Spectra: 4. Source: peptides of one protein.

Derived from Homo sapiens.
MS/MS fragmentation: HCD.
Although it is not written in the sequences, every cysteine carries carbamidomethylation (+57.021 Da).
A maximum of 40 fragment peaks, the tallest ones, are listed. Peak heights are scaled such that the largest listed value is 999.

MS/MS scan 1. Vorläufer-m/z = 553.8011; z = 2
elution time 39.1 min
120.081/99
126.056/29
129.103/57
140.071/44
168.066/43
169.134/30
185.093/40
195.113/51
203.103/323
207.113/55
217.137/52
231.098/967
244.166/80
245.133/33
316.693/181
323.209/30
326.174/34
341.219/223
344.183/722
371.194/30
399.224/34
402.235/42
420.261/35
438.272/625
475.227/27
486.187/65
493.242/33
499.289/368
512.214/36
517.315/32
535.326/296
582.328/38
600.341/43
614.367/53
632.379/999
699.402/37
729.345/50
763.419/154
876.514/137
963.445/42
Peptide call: TELMPPPPPK (prob. 99%)
Matched peaks:
632.38  y(6)
231.10  b(2)
344.18  b(3)
438.27  y(4)
203.10  a(2)
535.33  y(5)
341.22  y(3)
316.69  y(6) 2+
763.42  y(7)
244.17  y(2)
129.10  y(1)-H2O
217.14  int LM-CO
195.11  int PP
420.26  y(4)-H2O
326.17  b(3)-H2O
245.13  int LM
323.21  y(3)-H2O
475.23  b(4)

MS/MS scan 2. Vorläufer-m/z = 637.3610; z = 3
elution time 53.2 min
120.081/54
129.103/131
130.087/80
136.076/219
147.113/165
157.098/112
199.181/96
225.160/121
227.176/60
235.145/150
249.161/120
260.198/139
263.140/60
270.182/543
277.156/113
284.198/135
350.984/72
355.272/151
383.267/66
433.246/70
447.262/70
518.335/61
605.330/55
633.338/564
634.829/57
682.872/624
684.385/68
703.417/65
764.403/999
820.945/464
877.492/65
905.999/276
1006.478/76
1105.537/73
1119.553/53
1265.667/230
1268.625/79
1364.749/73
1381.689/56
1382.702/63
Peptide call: VGLLYVGGYERPFAQIK (prob. 99%)
Matched peaks:
764.40  y(13) 2+
682.87  y(12) 2+
633.34  y(11) 2+
270.18  b(3)
820.95  y(14) 2+
906.00  y(16) 2+
1265.67  y(11)
136.08  Y immonium
147.11  y(1)
355.27  a(4)
235.15  int YV-CO
260.20  y(2)
284.20  int GLL
129.10  a(2)
249.16  int LY-CO
277.16  int LY
157.10  b(2)
199.18  int LL-CO
130.09  y(1)-NH3
1364.75  y(12)
433.25  int LYVG
447.26  int GLLY
383.27  b(4)
877.49  y(15) 2+
703.42  y(6)
227.18  int LL
263.14  int YV
120.08  F immonium

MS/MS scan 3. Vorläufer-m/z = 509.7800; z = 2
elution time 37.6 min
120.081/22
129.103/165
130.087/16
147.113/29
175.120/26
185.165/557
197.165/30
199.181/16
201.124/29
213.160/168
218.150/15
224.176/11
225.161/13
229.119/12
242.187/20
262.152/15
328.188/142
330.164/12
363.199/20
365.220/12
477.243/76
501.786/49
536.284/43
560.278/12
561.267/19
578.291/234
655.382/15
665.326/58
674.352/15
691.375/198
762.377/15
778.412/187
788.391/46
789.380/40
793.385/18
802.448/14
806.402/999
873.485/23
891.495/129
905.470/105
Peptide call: LVDLTNTSR (prob. 99%)
Matched peaks:
806.40  y(7)
185.17  a(2)
578.29  y(5)
691.38  y(6)
213.16  b(2)
328.19  b(3)
905.47  y(8)
477.24  y(4)
788.39  y(7)-H2O
789.38  y(7)-NH3
201.12  int DL-CO
175.12  y(1)
363.20  y(3)
561.27  y(5)-NH3
674.35  y(6)-NH3
262.15  y(2)
560.28  y(5)-H2O
330.16  int DLT
229.12  int DL
Looks chimeric with: KLLEGNFAK [z=2] - y(1) 147.11, y(2) 218.15, b(2) 242.19, y(3) 365.22, y(5) 536.28, b(6) 655.38, y(6) 665.33, y(7) 778.41, b(7) 802.45, b(8) 873.49, y(8) 891.50

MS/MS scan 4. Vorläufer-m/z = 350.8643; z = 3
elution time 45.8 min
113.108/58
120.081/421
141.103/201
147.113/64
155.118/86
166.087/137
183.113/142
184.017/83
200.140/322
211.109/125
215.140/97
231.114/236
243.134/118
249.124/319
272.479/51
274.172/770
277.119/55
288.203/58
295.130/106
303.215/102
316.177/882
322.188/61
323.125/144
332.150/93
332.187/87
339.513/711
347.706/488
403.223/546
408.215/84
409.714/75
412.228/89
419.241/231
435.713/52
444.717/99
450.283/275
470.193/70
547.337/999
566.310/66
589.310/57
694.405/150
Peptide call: NLEFPFRK (prob. 99%)
Matched peaks:
547.34  y(4)
274.17  y(4) 2+
403.22  y(6)-H2O 2+
347.71  y(5) 2+
120.08  F immonium
200.14  a(2)
249.12  int EF-CO
450.28  y(3)
694.41  y(5)
211.11  b(2)-NH3
243.13  int LE
303.22  y(2)
215.14  int LE-CO
412.23  y(6) 2+
147.11  y(1)
277.12  int EF

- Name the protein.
  mRNA-capping enzyme (RNGTT, O60942).

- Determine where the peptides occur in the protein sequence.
  LVDLTNTSR (64-72), NLEFPFRK (324-331), VGLLYVGGYERPFAQIK (486-502), TELMPPPPPK (582-591).

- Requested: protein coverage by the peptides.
  They cover 7% of the protein, 44 of its 597 residues.